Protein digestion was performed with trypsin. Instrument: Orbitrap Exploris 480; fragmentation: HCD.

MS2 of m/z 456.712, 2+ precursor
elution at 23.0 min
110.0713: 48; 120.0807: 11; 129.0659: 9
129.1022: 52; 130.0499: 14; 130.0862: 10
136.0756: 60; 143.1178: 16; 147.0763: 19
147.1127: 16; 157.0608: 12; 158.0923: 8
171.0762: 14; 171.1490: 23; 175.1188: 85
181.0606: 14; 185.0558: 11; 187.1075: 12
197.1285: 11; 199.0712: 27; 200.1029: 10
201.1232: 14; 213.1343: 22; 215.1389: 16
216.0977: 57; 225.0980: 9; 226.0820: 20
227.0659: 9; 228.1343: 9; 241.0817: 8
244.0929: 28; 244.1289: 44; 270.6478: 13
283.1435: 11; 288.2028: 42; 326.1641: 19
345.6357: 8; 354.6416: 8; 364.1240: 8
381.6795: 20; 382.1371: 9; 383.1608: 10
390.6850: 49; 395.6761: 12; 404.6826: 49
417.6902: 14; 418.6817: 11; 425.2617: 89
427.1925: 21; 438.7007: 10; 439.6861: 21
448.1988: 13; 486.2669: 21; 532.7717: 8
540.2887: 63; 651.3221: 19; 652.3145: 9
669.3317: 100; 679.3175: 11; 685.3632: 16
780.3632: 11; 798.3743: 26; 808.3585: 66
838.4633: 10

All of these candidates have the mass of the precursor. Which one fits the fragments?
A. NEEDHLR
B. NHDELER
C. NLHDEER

Which one? A, NEEDHLR.

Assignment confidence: firm, 99%
Fragment assignments: 110.0713: imm. H; 158.0923: y1-17; 175.1188: y1; 216.0977: a2; 226.0820: b2-18; 227.0659: b2-17; 244.0929: b2; 270.6478: y4^2; 288.2028: y2; 326.1641: y5-18^2; 364.1240: int. EDH-18; 382.1371: int. EDH; 390.6850: y6-18^2; 425.2617: y3; 448.1988: parent-17^2; 540.2887: y4; 651.3221: y5-18; 669.3317: y5; 780.3632: y6-18; 798.3743: y6